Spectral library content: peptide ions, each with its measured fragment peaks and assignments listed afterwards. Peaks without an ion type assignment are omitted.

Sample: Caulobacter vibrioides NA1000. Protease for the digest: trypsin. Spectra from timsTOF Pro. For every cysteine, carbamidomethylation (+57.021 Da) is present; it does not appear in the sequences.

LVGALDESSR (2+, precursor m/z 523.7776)
(270.177,19) "b3",
(332.105,14) "internal DES",
(341.220,58) "b4",
(349.182,22) "y3",
(357.175,12) "internal GALD",
(436.288,12) "b5-H2O",
(460.217,22) "y4-H2O",
(478.224,250) "y4",
(576.224,35) "y5-NH3",
(593.253,357) "y5",
(706.335,259) "y6",
(777.372,121) "y7",
(816.377,37) "y8-H2O",
(817.355,34) "y8-NH3",
(834.396,1000) "y8",
(933.459,72) "y9"
Confidence: 99%

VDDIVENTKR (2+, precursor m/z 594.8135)
(312.122,31) "b3-H2O",
(330.129,594) "b3",
(344.146,31) "internal DDI",
(430.258,70) "y7 2+",
(443.219,118) "b4",
(479.256,26) "y8-NH3 2+",
(501.282,79) "y4-NH3",
(518.305,294) "y4",
(545.280,136) "y9 2+",
(629.336,56) "y5-H2O",
(630.318,24) "y5-NH3",
(647.349,577) "y5",
(671.326,60) "b6",
(729.388,91) "y6-NH3",
(746.413,1000) "y6",
(859.499,115) "y7",
(974.528,548) "y8",
(1089.548,188) "y9"
Confidence: 99%

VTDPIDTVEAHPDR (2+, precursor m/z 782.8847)
(290.149,17) "y2",
(314.133,21) "internal TDP",
(316.147,57) "b3",
(387.198,279) "y3",
(413.208,21) "b4",
(427.219,38) "internal TDPI",
(441.195,53) "internal DPID",
(524.256,73) "y4",
(576.787,25) "y10 2+",
(595.297,90) "y5",
(623.298,52) "b6-H2O",
(682.827,120) "y12 2+",
(724.332,109) "y6",
(733.350,43) "y13 2+",
(823.410,82) "y7",
(924.451,87) "y8",
(1039.475,31) "y9",
(1178.573,40) "b11",
(1249.618,557) "y11",
(1364.656,33) "y12",
(1564.765,1000) "prec"
Confidence: 99%

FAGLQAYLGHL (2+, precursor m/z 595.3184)
(219.116,61) "b2",
(276.134,596) "b3",
(308.172,343) "y3-H2O",
(326.183,292) "y3",
(370.206,93) "internal AGLQ",
(401.217,221) "y7 2+",
(439.265,241) "y4",
(602.331,694) "y5",
(673.366,1000) "y6",
(801.429,495) "y7",
(971.530,201) "y9",
(972.541,235) "y9 13C",
(1042.581,264) "y10"
Confidence: 99%